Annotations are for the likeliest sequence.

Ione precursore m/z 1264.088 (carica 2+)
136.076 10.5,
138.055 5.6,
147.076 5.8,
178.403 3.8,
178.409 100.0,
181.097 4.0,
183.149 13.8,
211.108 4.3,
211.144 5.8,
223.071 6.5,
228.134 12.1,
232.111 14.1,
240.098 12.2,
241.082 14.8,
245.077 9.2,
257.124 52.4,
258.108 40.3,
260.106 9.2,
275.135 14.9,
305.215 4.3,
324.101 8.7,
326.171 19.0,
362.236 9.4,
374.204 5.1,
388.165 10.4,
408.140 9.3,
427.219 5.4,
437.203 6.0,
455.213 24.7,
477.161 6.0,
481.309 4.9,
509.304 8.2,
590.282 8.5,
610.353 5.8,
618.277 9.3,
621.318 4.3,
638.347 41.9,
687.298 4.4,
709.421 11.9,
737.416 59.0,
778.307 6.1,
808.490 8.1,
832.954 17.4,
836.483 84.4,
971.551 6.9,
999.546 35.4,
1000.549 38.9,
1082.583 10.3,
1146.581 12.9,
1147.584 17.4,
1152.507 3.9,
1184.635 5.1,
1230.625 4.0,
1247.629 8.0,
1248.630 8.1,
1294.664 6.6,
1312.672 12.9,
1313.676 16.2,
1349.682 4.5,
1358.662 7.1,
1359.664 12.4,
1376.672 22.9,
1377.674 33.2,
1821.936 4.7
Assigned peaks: 147.08 is y1 | 275.14 is y2 | 374.20 is y3 | 362.24 is b1 | 509.30 is b2 | 638.35 is b3 | 737.42 is b4 | 836.48 is b5 | 999.55 is b6 | 1146.58 is b7 | 1247.63 is b8 | 1376.67 is b9 | 257.12 is y2-H2O | 258.11 is y2-NH3 | 1082.58 is b7-CH4SO | 1312.67 is b9-CH4SO | 1358.66 is b9-H2O | 481.31 is a2 | 610.35 is a3 | 709.42 is a4 | 808.49 is a5 | 971.55 is a6 | 326.17 is internal-PID | 388.17 is internal-C[Carbamidomethyl]VQ | 408.14 is internal-DEY | 455.21 is internal-EPID | 618.28 is internal-PIDEY | 778.31 is internal-PIDEYC[Carbamidomethyl] | 136.08 is imm. Y | 305.22 is tag ion | 1000.55 is b6 isotope | 1147.58 is b7 isotope | 1248.63 is b8 isotope | 1313.68 is b9-CH4SO isotope | 1377.67 is b9 isotope
Rank 1: [TMTpro]-GFEVVYM[Oxidation]TEPIDEYC[Carbamidomethyl]VQQ (confidence 99%)
Chemical formula: C106[13C]7H168N22[15N]2O37S2
Intensity explained: 68%
Bond coverage: 12 of 17
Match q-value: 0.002
Neutral mass: 2526.161 Da
Order taken from the database: P10-C15

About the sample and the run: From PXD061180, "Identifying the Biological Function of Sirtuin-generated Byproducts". Species sampled: Homo sapiens. Recorded for this sample: strain: HCT116; material: cell lysate; extract: soluble fraction after 48-58 °C heat gradient; multiplexed treatments: water control, O-acetyl-ADP-ribose, ADP-ribose, nicotinamide, NAD, AMP (1 mM each). Proteins were proteolysed with trypsin. Spectra were acquired by HCD fragmentation; the instrument was Orbitrap Fusion Lumos.